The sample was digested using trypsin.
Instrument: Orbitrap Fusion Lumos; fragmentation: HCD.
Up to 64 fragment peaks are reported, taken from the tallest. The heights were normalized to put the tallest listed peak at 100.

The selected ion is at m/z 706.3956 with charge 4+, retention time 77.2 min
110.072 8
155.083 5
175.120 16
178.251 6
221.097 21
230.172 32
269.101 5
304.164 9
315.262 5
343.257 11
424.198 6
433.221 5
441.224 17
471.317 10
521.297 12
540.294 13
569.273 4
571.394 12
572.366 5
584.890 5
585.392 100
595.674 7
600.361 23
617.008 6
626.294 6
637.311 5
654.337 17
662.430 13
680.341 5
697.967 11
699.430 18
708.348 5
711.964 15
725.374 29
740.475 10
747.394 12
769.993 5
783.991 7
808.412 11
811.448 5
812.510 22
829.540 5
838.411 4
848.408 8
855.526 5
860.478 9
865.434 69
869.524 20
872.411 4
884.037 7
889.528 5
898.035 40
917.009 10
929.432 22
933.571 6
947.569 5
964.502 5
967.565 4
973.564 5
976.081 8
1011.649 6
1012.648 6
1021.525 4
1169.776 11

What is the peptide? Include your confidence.
[TMT6plex]-LQEVLK[TMT6plex]PGVGSGNGVGM[Oxidation]ANVHER
Probability correct: 0.99

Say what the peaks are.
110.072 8 imm. H
155.083 5 PG internal
175.120 16 y1
178.251 6 unassigned
221.097 21 unassigned
230.172 32 cleaved tag
269.101 5 unassigned
304.164 9 y2
315.262 5 a1
343.257 11 b1
424.198 6 y3-NH3
433.221 5 unassigned
441.224 17 y3
471.317 10 b2
521.297 12 unassigned
540.294 13 y4
569.273 4 unassigned
571.394 12 unassigned
572.366 5 a3
584.890 5 unassigned
585.392 100 b6 2+
595.674 7 unassigned
600.361 23 b3
617.008 6 unassigned
626.294 6 unassigned
637.311 5 y5-NH3
654.337 17 y5
662.430 13 b8 2+
680.341 5 unassigned
697.967 11 unassigned
699.430 18 b4
708.348 5 y6-NH3
711.964 15 b9 2+
725.374 29 y6
740.475 10 b10 2+
747.394 12 unassigned
769.993 5 unassigned
783.991 7 b11 2+
808.412 11 y7-CH4SO
811.448 5 unassigned
812.510 22 b5
829.540 5 unassigned
838.411 4 unassigned
848.408 8 unassigned
855.526 5 unassigned
860.478 9 unassigned
865.434 69 y8-CH4SO
869.524 20 b13 2+
872.411 4 y7
884.037 7 unassigned
889.528 5 b14-NH3 2+
898.035 40 b14 2+
917.009 10 unassigned
929.432 22 y8
933.571 6 unassigned
947.569 5 b15 2+
964.502 5 y9-CH4SO
967.565 4 b16-NH3 2+
973.564 5 unassigned
976.081 8 b16 2+
1011.649 6 unassigned
1012.648 6 unassigned
1021.525 4 y10-CH4SO
1169.776 11 b6

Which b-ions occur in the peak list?
b1, b2, b3, b4, b5, b6, b8, b9, b10, b11, b13, b14, b15 and b16.

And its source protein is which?
histidine kinase (Dhaf_1339, B8G277), residues 363 to 385.

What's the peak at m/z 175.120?
m/z 175.120 corresponds to y1, i.e. the last residue (R), charge 1+.